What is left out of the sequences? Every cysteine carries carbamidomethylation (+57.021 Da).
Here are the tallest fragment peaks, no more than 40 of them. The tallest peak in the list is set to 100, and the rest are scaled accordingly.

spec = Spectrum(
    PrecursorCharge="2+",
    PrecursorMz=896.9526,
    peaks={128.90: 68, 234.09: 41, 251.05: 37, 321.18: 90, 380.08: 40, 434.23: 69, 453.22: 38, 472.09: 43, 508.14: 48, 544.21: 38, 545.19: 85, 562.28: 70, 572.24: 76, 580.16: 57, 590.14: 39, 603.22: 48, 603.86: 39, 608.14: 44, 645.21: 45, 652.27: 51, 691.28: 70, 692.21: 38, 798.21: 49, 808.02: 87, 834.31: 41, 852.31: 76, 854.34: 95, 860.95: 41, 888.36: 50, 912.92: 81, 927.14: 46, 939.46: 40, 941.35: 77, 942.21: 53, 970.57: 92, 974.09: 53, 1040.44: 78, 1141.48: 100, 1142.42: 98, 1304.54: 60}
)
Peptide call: KSATTYTVSYEQLSSK [99%]
Modified residues: none
Calculated monoisotopic mass: 1791.8891 Da
Mass error: +0.9 ppm
Share of listed intensity explained: 44%
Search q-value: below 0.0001
Taxon: Trichodesmium erythraeum
Peaks accounted for: 234.09 [y2]; 321.18 [y3]; 434.23 [y4]; 562.28 [y5]; 652.27 [b6]; 691.28 [y6]; 692.21 [y6 isotope]; 834.31 [b8-H2O]; 852.31 [b8]; 854.34 [y7]; 939.46 [b9]; 941.35 [y8]; 942.21 [y8 isotope]; 1040.44 [y9]; 1141.48 [y10]; 1304.54 [y11]

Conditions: The sample derives from Trichodesmium erythraeum IMS101. Protein digestion was performed with trypsin. Instrument = Orbitrap Fusion. Fragment m/z values are accurate only to about 0.5.